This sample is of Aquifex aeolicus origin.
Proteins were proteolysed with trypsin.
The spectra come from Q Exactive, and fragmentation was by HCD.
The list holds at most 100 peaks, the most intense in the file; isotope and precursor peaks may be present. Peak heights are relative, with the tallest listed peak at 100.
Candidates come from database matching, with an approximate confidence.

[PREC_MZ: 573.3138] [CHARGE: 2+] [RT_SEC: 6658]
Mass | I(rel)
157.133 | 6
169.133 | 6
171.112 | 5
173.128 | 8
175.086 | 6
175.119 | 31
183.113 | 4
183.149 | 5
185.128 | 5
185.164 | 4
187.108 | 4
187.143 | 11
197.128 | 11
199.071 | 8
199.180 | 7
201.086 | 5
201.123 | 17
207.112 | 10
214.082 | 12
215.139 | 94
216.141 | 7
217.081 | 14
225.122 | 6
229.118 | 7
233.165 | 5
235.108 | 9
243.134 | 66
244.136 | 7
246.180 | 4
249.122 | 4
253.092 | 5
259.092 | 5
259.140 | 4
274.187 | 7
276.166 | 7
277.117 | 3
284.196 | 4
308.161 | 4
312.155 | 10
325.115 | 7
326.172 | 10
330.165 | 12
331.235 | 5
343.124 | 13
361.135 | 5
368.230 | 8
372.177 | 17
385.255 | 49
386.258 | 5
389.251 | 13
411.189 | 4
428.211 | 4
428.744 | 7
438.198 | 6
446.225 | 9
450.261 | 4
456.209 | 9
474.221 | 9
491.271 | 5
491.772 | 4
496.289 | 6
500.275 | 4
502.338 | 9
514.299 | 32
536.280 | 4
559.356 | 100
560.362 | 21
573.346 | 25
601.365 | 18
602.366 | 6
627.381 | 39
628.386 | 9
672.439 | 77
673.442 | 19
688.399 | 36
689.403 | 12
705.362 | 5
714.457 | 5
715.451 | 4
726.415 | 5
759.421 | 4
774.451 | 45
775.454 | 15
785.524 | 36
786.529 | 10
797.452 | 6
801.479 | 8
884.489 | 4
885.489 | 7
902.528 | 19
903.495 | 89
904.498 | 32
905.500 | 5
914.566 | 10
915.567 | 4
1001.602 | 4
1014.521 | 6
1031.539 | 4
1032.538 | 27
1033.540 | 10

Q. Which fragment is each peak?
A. y1 at 175.119, y3 at 385.255, y4 at 514.299, y5 at 627.381, y6 at 774.451, y7 at 903.495, y8 at 1032.538, b2 at 243.134, b3 at 372.177, y3-NH3 at 368.230, y4-H2O at 496.289, y7-H2O at 885.489, y8-H2O at 1014.521, b2-H2O at 225.122, a2 at 215.139, int. EF-CO at 249.122, int. EE at 259.092, int. EF at 277.117, a2 13C at 216.141, b2 13C at 244.136, y3 13C at 386.258, y5 13C at 628.386, y6 13C at 775.454, y7 13C at 904.498, y7 13C2 at 905.500, y8 13C at 1033.540

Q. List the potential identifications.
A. LEEFLEPIR (99%)